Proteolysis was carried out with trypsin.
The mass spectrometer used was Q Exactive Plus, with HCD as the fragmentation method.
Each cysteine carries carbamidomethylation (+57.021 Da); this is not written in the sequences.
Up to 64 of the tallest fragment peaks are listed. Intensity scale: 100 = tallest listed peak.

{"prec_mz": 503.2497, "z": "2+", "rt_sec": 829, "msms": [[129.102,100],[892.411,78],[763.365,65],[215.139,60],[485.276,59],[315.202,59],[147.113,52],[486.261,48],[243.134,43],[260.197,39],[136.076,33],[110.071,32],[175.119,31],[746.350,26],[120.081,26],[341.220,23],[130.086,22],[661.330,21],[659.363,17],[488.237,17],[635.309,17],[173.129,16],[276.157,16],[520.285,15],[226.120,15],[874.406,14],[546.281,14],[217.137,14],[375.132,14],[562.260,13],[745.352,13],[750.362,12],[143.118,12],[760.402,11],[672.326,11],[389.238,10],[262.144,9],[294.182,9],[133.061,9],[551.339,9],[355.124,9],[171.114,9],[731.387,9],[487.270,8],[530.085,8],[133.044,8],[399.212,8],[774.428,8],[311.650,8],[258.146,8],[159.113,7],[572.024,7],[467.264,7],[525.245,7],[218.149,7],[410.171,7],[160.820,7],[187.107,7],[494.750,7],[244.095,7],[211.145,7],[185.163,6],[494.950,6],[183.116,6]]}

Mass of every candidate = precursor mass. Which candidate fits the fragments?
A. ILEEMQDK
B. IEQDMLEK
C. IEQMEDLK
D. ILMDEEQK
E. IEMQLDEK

Best fit: B
Matches (b and y ions) = 3 for A, 8 for B, 6 for C, 2 for D and 5 for E.

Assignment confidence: firm
Ions assigned:
mz,ion
129.102,y1-H2O
892.411,y7
763.365,y6
215.139,a2
147.113,y1
243.134,b2
746.350,y6-NH3
130.086,y1-NH3
635.309,y5
276.157,y2
520.285,y4
874.406,y7-H2O
375.132,internal-QDM
745.352,y6-H2O
389.238,y3
258.146,y2-H2O